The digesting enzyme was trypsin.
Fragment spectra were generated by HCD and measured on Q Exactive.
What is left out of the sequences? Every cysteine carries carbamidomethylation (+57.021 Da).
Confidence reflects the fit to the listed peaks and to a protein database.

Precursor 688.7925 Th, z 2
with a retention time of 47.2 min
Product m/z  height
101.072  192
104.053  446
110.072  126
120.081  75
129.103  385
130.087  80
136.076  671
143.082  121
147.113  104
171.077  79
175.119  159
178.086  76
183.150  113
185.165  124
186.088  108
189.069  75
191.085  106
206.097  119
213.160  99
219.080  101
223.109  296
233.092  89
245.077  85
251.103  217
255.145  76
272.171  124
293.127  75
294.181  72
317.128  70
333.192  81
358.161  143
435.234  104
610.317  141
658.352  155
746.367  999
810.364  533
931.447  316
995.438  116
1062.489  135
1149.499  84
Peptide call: YSMGQPMM[Oxidation]YPR
Estimated probability: 50%
Could also be: YSMGQPM[Oxidation]MYPR (50%)
Same sequence; the site is what is uncertain.
Precursor neutral mass: 1375.570 Da
Ions assigned under the best match: imm Q 101.07 | imm M 104.05 | imm Y 136.08 | y1 175.12 | a2 223.11 | b2-H2O 233.09 | b2 251.10 | y2-NH3 255.15 | y2 272.17 | MGQ internal 317.13 | y3 435.23 | y6-CH4SO 746.37 | y6 810.36 | y8-CH4SO 931.45 | y8 995.44 | y9-CH4SO 1062.49